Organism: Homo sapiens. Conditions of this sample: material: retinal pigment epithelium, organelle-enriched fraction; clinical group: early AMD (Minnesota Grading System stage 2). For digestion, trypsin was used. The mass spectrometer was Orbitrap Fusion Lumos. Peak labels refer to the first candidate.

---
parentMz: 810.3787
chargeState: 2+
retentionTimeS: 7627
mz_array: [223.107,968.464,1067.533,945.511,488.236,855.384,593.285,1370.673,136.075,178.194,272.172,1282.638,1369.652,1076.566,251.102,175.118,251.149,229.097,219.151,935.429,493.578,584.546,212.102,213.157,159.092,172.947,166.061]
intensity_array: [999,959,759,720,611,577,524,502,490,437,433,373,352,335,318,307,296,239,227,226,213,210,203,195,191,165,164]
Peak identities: a2 (223.107); y7 (968.464); y8 (1067.533); y6 (855.384); y4 (593.285); Y immonium (136.075); y11 (1369.652); b2 (251.102); y1 (175.118); internal-VL (213.157); W immonium (159.092)
Candidate sequences:
#1 SYSSQVLFDWMTR [0.99]
Chemical formula: C73H106N18O22S; Monoisotopic mass: 1618.7450 Da; Intensity explained: 51%; Species: Homo sapiens; Neutral mass: 1618.743 Da